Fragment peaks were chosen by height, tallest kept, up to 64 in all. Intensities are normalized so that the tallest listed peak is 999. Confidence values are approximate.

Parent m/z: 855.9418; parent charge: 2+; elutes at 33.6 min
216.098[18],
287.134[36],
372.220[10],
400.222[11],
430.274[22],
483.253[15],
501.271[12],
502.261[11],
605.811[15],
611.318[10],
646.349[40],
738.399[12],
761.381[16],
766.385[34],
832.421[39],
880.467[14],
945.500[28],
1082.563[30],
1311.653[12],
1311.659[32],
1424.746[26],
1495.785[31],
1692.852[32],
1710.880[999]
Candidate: SQAITQHLADTDALAR [0.99]
Chemical formula: C71H119N23O26; Error: -0.4 ppm; Intensity explained: 94%; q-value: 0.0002; From protein: Outer membrane protein (CCNA_01956, A0A0H3C8M2); Location: 191-206; Species: Caulobacter vibrioides; Measured neutral mass: 1709.869 Da; Termini: one end was not made by the enzyme
Peak identities:
1710.880: p
646.349: y6
832.421: y8
287.134: b3
766.385: b7
1311.659: y12
1495.785: y14
1082.563: y10
945.500: y9
1424.746: y13
430.274: y4
216.098: b2
761.381: y7
605.811: y11++
483.253: b5-H2O
501.271: b5
400.222: b4
611.318: b6-H2O

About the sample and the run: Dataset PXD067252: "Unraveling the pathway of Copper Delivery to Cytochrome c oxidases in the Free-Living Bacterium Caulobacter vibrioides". Organism(s): Caulobacter vibrioides NA1000. Conditions of this sample: strain: NA1000; material: whole cells. Enzymatic digestion was performed using trypsin. Source instrument: timsTOF Pro.